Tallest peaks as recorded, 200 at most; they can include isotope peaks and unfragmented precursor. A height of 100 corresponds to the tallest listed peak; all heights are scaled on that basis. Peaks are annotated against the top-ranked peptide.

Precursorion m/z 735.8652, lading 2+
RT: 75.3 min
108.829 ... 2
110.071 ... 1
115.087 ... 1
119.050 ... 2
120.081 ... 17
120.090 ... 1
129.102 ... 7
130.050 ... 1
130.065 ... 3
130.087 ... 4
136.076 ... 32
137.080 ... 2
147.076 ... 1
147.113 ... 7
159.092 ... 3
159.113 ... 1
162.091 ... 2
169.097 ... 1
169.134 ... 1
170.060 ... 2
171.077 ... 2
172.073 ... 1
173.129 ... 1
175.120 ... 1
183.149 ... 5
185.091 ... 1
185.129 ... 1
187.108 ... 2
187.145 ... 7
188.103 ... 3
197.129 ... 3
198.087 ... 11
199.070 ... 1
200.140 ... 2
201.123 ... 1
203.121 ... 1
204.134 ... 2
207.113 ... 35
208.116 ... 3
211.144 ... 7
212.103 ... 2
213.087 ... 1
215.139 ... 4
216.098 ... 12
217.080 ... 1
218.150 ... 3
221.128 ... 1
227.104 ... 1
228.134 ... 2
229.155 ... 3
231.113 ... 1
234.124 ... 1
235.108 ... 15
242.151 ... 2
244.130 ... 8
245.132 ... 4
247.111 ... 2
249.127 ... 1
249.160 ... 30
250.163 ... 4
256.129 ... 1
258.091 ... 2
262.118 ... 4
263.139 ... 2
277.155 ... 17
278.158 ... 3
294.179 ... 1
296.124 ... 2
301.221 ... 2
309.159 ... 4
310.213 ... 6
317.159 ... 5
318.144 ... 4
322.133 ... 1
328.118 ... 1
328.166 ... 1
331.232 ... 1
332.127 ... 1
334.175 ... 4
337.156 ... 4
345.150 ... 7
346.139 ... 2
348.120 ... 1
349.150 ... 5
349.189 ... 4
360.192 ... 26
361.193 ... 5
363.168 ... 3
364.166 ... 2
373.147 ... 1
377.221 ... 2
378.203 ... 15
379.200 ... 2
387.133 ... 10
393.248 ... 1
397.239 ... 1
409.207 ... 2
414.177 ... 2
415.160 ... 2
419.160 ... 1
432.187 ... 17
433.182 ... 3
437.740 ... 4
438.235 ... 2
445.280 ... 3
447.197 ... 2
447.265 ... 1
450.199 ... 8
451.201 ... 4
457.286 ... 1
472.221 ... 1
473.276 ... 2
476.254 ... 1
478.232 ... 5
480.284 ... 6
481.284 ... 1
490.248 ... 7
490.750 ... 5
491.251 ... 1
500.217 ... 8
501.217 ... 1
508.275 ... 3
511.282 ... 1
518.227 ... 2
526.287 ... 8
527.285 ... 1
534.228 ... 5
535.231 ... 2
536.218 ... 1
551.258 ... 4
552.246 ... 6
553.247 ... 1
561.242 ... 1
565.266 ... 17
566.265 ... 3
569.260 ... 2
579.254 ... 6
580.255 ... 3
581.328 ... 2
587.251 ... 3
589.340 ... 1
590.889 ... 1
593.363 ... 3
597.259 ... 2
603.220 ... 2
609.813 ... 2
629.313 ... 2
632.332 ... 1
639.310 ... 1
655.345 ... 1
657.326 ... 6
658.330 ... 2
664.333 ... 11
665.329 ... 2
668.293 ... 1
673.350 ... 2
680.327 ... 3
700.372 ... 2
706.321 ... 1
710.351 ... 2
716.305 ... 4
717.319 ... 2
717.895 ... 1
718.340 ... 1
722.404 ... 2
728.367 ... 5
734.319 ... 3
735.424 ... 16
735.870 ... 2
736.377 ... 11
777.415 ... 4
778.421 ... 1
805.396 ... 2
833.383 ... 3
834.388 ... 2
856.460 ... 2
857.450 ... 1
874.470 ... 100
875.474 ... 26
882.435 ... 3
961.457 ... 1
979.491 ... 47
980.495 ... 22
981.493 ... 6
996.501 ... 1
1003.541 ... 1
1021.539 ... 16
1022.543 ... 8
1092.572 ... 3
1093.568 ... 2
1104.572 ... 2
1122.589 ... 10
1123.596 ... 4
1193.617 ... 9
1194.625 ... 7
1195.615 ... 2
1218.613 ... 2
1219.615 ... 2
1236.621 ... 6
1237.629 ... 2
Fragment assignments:
874.47  y8
207.11  a2
875.47  y8 13C
432.19  b4-18
565.27  y5
120.08  imm(F)
1021.54  y9
235.11  b2
216.10  int(NT)
198.09  int(NT-18)
664.33  y6
1122.59  y10
450.20  b4
526.29  int(PIVSE)
1022.54  y9 13C
147.11  y1
129.10  y1-18
211.14  int(PI)
657.33  int(PIVSEM)
310.21  int(PIV)
579.25  b5-18
1236.62  y11
349.15  b3
478.23  y4
183.15  int(PI-28)
349.19  y3
451.20  b4 13C
777.42  y7
130.09  y1-17
437.74  y8(2+)
1123.60  y10 13C
262.12  int(FN)
188.10  int(NT-28)
218.15  y2
363.17  int(FNT)
580.26  b5-18 13C
208.12  a2 13C
566.27  y5 13C
1219.62  y11-18 13C
1237.63  y11 13C
856.46  y8-18
735.87  p(2+)
187.11  int(VS)
1218.61  y11-18
609.81  y11-18(2+)
1104.57  y10-18
658.33  int(PIVSEM) 13C
200.14  y2-18
348.12  int(SEM)
234.12  int(FN-28)
419.16  int(SEMA)
159.11  int(VS-28)
778.42  y7 13C
217.08  int(SE)
201.12  y2-17
857.45  y8-17
199.07  int(SE-18)
169.10  int(VS-18)
332.13  b3-17
Putative peptide: SFNTFPIVSEMAK
Probability correct: 0.99
Competing matches: n/a
Molecular formula: C67H103N15O20S
Theoretical neutral mass: 1469.7225 Da
Cleavages seen: 11 of 12
Species: Segatella baroniae
Order not shown by the fragments: S1-F2

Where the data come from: The sample is from Segatella baroniae B14. Conditions of this sample: strain: B14; material: cells; medium: M2-B. Digestion enzyme: trypsin. Setup: Q Exactive HF, HCD.